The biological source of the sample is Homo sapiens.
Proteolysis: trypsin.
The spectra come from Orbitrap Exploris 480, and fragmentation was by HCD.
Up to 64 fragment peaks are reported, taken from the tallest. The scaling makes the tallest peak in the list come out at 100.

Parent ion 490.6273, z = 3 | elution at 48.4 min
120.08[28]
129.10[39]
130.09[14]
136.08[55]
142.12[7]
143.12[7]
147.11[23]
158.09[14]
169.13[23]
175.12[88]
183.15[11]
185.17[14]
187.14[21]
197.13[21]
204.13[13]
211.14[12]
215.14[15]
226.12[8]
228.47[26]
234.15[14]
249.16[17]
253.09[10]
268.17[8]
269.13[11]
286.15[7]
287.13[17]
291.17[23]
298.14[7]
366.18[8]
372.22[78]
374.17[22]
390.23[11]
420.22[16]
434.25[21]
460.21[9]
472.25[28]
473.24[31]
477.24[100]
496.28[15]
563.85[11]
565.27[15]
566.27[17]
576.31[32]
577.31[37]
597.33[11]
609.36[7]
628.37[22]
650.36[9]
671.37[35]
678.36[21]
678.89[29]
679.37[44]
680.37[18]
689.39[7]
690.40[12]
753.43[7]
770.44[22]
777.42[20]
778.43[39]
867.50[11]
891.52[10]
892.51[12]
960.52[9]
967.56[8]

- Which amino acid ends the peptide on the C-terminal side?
  K, lysine.

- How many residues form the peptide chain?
  It has 14 residues.

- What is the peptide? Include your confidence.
  LTEIRGPVTIVSGK (99%)

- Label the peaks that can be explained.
  129.10 y1-H2O+; 130.09 y1-NH3+; 147.11 y1+; 187.14 a2+; 197.13 b2-H2O+; 204.13 y2+; 215.14 b2+; 291.17 y3+; 372.22 y4-H2O+; 390.23 y4+; 563.85 y11++; 628.37 y12++; 678.89 y13++; 967.56 b9+

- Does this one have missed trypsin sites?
  Cleavage did not occur after R5; the total is 1.